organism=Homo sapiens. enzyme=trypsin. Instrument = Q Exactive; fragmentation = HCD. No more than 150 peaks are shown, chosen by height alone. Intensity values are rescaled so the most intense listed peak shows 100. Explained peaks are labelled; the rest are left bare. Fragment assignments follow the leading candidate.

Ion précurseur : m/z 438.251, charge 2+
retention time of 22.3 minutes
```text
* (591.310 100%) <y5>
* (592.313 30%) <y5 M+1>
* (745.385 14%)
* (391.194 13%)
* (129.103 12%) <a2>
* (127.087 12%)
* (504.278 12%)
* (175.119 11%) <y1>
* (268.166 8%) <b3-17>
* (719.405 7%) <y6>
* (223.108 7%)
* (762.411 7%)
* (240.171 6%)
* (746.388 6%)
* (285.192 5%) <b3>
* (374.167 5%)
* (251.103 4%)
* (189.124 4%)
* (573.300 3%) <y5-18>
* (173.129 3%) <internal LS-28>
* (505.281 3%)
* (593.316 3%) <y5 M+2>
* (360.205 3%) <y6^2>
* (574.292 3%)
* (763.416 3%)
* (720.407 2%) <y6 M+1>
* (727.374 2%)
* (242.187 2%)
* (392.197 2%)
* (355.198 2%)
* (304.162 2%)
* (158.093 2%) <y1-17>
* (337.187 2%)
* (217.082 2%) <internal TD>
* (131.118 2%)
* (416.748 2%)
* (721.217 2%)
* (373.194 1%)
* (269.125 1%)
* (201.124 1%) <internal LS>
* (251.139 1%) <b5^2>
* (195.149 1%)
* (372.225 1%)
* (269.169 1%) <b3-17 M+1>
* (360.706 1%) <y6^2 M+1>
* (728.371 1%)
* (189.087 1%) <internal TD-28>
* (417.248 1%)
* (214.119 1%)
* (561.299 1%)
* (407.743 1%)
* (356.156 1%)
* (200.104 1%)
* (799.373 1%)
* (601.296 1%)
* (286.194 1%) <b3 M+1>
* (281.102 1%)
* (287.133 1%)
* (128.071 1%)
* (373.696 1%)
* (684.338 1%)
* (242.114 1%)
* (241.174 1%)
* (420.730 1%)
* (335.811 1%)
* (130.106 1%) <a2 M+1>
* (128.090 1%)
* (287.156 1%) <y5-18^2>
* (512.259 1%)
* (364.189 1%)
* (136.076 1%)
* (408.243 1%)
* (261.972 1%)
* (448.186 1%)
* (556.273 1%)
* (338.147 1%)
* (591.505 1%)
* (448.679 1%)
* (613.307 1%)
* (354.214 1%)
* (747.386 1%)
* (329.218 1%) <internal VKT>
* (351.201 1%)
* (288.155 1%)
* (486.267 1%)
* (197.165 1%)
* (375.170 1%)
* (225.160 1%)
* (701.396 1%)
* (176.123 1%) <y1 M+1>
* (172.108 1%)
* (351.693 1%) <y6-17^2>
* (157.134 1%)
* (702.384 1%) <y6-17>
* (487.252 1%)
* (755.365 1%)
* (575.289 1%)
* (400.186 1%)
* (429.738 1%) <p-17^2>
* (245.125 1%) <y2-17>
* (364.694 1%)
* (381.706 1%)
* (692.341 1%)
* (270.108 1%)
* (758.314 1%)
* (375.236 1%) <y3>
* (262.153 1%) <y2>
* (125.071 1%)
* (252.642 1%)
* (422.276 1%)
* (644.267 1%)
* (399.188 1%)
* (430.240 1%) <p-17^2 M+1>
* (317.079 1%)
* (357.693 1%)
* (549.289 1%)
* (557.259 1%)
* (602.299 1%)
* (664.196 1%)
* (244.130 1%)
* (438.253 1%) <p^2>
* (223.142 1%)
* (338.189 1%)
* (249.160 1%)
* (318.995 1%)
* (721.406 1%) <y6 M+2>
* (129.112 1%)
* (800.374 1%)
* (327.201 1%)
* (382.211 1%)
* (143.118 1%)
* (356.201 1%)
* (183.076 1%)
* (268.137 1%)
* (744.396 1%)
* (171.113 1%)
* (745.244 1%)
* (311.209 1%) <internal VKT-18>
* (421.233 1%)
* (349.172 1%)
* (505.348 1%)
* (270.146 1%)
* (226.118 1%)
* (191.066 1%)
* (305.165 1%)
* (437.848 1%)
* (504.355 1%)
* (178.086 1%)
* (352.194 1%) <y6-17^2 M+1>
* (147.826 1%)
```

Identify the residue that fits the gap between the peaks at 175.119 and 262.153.
The residue matching the gap of 87.034 is serine (S), residue mass 87.032.

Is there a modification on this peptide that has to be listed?
No.

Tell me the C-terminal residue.
It is arginine (R).

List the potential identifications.
#1 GVKTDLSR (90%)